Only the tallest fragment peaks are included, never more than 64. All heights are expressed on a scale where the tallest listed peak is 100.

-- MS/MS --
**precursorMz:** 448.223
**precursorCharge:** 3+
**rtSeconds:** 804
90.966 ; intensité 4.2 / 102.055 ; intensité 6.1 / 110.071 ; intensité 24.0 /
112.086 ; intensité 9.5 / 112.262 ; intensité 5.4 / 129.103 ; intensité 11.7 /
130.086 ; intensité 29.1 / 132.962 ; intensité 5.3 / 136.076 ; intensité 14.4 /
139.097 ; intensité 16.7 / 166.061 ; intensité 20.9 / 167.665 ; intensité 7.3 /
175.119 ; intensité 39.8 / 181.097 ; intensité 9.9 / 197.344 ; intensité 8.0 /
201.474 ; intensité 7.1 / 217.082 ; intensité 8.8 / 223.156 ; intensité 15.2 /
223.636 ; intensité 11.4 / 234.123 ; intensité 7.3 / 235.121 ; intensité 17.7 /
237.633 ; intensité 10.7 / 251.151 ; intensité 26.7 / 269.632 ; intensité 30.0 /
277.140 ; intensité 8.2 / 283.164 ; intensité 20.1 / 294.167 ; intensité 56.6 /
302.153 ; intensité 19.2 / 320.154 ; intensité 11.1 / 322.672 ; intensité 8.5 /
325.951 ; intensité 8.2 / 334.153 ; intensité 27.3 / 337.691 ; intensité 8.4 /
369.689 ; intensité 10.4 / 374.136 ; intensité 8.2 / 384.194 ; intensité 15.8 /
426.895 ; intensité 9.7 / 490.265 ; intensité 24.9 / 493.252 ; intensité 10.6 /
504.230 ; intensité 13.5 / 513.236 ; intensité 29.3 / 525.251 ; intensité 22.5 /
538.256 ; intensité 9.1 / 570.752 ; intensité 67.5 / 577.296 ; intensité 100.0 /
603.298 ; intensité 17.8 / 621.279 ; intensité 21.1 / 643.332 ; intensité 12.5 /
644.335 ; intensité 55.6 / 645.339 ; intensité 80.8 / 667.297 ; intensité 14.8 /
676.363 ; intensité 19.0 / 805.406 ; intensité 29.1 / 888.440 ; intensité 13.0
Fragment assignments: y5+ (577.296); b2+ (294.167); y1+ (175.119); b4++ (269.632); y7+ (805.406); b5++ (334.153); y4+ (490.265); immonium H (110.071); y9++ (525.251); y6+ (676.363); b5-CH4SO+ (603.298); b5+ (667.297); y8-CH4SO+ (888.440); y9-CH4SO++ (493.252); immonium R-NH3 (112.086); b4+ (538.256); b2-NH3+ (277.140); int. PM[Oxidation]E (374.136); immonium E (102.055)
Top candidate: RHPM[Oxidation]EVSSLDR
Estimated confidence: very high
Modifications: oxidation on M4
Formula: C54H91N19O19S
Monoisotopic mass: 1341.6459 Da
Explained intensity: 43%
Bond coverage: 6 of 10
Species: Toxoplasma gondii
Observed mass: 1341.647 Da
Order taken from the database: R1-H2, P3-M4, S8-D10

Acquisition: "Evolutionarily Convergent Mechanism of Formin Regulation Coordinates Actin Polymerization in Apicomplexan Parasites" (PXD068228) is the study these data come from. The biological material was derived from Toxoplasma gondii ME49. Experimental condition: strain: ME49; extract: in-gel tryptic digest. Digestion: trypsin. The mass spectrometer was Orbitrap Eclipse.